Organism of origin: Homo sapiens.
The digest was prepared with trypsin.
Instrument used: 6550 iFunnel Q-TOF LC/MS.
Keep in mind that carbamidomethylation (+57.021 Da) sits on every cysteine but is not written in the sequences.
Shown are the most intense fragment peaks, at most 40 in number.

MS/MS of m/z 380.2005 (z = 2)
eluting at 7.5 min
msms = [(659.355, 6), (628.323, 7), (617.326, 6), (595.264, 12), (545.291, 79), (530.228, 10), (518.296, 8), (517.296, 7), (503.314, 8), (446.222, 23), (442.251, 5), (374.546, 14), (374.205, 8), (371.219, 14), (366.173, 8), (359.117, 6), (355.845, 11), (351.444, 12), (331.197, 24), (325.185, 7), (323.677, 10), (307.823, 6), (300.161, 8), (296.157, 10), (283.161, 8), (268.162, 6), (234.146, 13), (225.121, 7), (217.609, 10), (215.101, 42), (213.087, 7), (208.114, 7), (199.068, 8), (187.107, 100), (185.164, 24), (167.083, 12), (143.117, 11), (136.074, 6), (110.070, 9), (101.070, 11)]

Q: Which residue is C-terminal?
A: Lysine (K).

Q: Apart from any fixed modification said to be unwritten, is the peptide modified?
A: The answer is no.

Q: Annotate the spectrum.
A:
234.15  y2 +SK
331.20  y3 +P
446.22  y4 +D
545.29  y5 +V
215.10  b2 +DV
296.16  b3-H2O
595.26  b6-H2O
187.11  a2
213.09  internal DP

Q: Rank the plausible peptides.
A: DVVDPSK (high)

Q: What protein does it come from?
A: Filamin-B (FLNB, O75369), residues 1417 to 1423.